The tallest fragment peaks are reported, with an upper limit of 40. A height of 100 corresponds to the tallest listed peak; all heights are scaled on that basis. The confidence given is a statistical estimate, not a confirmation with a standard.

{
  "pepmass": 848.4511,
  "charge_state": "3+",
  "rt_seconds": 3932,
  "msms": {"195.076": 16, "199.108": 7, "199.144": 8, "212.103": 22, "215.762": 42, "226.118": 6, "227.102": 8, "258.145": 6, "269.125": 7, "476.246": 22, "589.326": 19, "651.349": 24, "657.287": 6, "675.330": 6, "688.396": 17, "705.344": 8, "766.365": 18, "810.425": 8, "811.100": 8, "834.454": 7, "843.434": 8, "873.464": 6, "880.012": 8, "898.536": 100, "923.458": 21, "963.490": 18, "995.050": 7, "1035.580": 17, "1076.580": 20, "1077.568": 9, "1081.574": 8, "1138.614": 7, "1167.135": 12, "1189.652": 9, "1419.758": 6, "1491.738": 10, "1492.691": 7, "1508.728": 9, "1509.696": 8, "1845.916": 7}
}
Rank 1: NPGNTADDLRQNLVHPIVLGTGNK [highly likely, 90%]
Modifications: none | Molecular formula: C108H179N35O36 | Error: +2.5 ppm | Matched intensity: 46% | Bond coverage: 10 of 23 | From protein: Penicillin-binding protein PBP2X (pbp2x, A0AAX1K0V7) | Taxon: Streptococcus mutans
Assigned peaks: 195.076 = b2-NH3, 212.103 = b2, 269.125 = b3, 476.246 = y5, 589.326 = y6, 688.396 = y7, 705.344 = b13++, 880.012 = y16++, 898.536 = y9, 995.050 = y18++, 1035.580 = y10, 1491.738 = b14-NH3, 1508.728 = b14

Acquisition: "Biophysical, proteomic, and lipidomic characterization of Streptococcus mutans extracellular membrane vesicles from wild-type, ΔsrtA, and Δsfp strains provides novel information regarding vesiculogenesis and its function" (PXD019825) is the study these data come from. This sample is of Streptococcus mutans serotype C origin. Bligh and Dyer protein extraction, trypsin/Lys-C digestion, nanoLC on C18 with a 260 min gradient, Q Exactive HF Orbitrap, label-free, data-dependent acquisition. Experimental condition: material: cytoplasmic membrane; medium: Terleckyj defined medium; genotype: srtA deletion. Cleaved with trypsin. For these measurements the instrument was Q Exactive HF.